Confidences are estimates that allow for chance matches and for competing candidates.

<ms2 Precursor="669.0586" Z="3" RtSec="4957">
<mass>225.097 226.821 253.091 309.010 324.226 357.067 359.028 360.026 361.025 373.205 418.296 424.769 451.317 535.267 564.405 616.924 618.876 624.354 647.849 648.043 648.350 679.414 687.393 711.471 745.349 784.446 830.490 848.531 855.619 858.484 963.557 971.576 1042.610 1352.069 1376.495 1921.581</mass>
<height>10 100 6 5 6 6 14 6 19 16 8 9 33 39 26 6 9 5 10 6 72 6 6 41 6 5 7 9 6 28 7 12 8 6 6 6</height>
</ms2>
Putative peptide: [TMTpro]-DDIPLLAN[Deamidated]HFLK[TMTpro] (very strong)
Modifications: a TMTpro tag on the N-terminus, deamidation on N8 and a TMTpro tag on K12
Molecular formula: C81[13C]14H151N17[15N]4O25
Bond coverage: 9 of 11
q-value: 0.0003
Observed mass: 2004.154 Da
Interpreted peaks:
mz,ion
225.097,internal N[Deamidated]H-CO
253.091,internal N[Deamidated]H
324.226,internal IPL
424.769,y4^2
451.317,y1
535.267,b2
564.405,y2
647.849,b9^2
648.350,b3
679.414,y9^2
711.471,y3
830.490,a5
848.531,y4
858.484,b5
963.557,y5
971.576,b6
1042.610,b7

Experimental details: Enzyme used for proteolysis: trypsin. Acquisition was done on Orbitrap Fusion Lumos.